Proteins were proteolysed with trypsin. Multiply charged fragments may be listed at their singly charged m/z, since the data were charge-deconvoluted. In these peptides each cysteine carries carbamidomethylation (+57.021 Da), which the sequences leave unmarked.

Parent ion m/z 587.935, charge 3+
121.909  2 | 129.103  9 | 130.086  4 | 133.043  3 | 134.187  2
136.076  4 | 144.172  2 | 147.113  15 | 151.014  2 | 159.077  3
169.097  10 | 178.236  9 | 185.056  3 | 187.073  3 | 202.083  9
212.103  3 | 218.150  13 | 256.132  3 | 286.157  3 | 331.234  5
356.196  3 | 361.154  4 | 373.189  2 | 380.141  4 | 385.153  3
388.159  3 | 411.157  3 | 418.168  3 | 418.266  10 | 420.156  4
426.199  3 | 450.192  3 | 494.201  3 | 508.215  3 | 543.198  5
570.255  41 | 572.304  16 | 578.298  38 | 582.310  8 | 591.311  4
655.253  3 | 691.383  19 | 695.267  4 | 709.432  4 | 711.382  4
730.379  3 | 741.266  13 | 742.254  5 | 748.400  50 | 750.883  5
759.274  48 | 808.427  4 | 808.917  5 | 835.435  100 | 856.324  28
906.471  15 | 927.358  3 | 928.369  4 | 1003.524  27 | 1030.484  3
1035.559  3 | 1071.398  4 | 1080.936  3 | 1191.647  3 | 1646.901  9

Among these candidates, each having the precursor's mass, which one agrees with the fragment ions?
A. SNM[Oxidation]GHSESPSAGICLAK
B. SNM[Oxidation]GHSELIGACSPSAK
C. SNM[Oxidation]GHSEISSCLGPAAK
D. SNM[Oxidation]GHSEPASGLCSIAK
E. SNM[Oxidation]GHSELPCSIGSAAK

Answer: D, SNM[Oxidation]GHSEPASGLCSIAK. b and y ions matched to peaks: 8 for A, 7 for B, 7 for C, 16 for D and 7 for E.

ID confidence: firm, 99%
Peak labels:
129.103 y1-H2O+
130.086 y1-NH3+
133.043 C(cam) immonium
147.113 y1+
159.077 internal AS
169.097 internal PA
185.056 b2-NH3+
202.083 b2+
218.150 y2+
331.234 y3+
361.154 internal LCS
380.141 b7++
418.266 y4+
420.156 b8-NH3++
543.198 b5+
578.298 y5+
691.383 y6+
741.266 b7-H2O+
742.254 b7-NH3+
748.400 y7+
759.274 b7+
835.435 y8+
856.324 b8+
906.471 y9+
927.358 b9+
928.369 b9+ isotope
1003.524 y10+